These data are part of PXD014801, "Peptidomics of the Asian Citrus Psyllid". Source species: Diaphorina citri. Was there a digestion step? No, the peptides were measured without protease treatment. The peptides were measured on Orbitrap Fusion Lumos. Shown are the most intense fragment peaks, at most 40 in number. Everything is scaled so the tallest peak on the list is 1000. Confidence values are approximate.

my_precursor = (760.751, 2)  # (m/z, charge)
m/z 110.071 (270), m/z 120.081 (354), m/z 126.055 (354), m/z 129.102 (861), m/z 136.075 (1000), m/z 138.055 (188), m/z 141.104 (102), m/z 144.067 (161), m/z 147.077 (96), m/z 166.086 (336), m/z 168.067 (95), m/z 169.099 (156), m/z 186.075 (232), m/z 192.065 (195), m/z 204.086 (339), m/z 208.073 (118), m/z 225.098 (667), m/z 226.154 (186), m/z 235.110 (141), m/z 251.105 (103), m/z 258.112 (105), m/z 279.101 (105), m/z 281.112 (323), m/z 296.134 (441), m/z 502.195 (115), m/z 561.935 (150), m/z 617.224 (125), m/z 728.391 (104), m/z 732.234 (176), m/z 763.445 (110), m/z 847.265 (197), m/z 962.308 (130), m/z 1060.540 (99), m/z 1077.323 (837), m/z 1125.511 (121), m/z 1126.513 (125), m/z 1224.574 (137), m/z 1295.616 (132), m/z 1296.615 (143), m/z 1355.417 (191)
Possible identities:
#1 RDDDDDDDDYDF (near certain, 99%)
PTMs: none
Share of listed intensity explained: 39%
Backbone bonds with an ion: 8 of 11
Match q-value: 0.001
Precursor neutral mass: 1519.487 Da
Order not fixed by the main ion series: R1-D4
Fragment assignments:
120.081,imm(F)
136.075,imm(Y)
166.086,y1
281.112,y2
502.195,b4
617.224,b5
732.234,b6
847.265,b7
962.308,b8
1077.323,b9
1355.417,b11